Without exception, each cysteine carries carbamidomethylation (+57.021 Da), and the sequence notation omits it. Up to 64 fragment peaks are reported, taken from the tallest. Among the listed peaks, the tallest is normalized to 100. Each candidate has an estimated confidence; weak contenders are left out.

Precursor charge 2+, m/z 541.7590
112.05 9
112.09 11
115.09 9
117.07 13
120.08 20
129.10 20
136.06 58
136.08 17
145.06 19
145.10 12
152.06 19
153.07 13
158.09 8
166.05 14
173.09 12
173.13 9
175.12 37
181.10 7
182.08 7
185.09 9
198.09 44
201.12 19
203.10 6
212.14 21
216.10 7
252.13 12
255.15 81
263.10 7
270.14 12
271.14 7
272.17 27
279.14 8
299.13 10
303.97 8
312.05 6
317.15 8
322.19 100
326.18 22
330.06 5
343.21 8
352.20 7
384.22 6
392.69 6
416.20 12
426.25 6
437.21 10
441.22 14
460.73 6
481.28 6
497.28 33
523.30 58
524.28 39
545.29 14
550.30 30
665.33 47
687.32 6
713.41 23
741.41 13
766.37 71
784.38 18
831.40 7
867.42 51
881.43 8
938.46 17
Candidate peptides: {"GSATTDLDFR": "99%"}
Elemental formula: C45H71N13O18
Calculated monoisotopic mass: 1081.5040 Da
Share of listed intensity explained: 41%
Cleavages seen: 8 of 9
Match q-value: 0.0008
Source protein: RNA binding motif protein 6 (Rbm6, S4R1W5)
Neutral mass: 1081.503 Da
Order not fixed by the main ion series: G1-S2
Fragment matches: 175.12 -> y1; 322.19 -> y2; 437.21 -> y3; 550.30 -> y4; 665.33 -> y5; 766.37 -> y6; 867.42 -> y7; 938.46 -> y8; 145.06 -> b2; 216.10 -> b3; 317.15 -> b4; 158.09 -> y1-17; 460.73 -> y8-18^2; 198.09 -> b3-18; 299.13 -> b4-18; 117.07 -> a2; 112.09 -> imm(R-17); 120.08 -> imm(F)

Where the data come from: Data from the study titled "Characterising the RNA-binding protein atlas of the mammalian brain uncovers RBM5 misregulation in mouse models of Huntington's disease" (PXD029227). Sample source (organism): Mus musculus. Digestion of the proteins employed trypsin. Which fragmentation method? HCD.